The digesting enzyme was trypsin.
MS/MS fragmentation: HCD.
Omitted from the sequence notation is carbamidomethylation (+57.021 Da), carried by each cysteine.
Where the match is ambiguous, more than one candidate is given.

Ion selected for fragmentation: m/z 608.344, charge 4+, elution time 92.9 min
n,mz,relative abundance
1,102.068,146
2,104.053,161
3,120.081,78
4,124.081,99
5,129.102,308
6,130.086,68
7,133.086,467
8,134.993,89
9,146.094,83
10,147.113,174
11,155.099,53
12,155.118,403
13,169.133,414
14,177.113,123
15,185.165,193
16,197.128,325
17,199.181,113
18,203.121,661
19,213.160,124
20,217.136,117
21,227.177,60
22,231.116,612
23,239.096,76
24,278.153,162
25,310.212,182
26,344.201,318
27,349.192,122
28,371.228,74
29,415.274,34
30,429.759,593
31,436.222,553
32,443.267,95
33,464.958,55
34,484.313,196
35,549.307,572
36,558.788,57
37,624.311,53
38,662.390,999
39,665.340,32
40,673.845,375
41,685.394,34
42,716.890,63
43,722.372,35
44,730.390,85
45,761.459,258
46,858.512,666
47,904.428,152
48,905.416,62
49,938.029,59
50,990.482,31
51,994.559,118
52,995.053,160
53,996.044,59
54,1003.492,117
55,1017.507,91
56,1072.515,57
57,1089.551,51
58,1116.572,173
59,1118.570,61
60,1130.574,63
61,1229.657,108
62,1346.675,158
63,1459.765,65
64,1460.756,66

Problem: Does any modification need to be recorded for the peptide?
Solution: None.

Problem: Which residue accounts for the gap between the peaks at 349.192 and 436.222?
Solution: For a gap of 87.030, the match is serine (S), with residue mass 87.032.

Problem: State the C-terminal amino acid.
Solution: That is lysine (K).

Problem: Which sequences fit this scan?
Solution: VMLVNSMNTVKELLPVLISAMK (high, 99%)

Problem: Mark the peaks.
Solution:
mz,ion
104.053,M immonium
129.102,y1-H2O
130.086,y1-NH3
147.113,y1
169.133,int PV-CO
185.165,int LV-CO
197.128,int PV
199.181,int LL-CO
203.121,a2
213.160,int LV
227.177,int LL
231.116,b2
278.153,y2
310.212,int LPV
344.201,b3
349.192,y3
371.228,int KEL
415.274,a4
429.759,y8++
436.222,y4
443.267,b4
484.313,int KELL
549.307,y5
662.390,y6
673.845,b12++
730.390,b13++
761.459,y7
858.512,y8
990.482,b9
994.559,y18++
995.053,y18++ iso1
1072.515,b10-NH3
1089.551,b10
1346.675,b12
1459.765,b13

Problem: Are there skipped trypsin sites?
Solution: Missed sites: 1, after K11.

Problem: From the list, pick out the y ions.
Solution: y1, y2, y3, y4, y5, y6, y7, y8 and y18.

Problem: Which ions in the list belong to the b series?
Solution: b2, b3, b4, b9, b10, b12 and b13.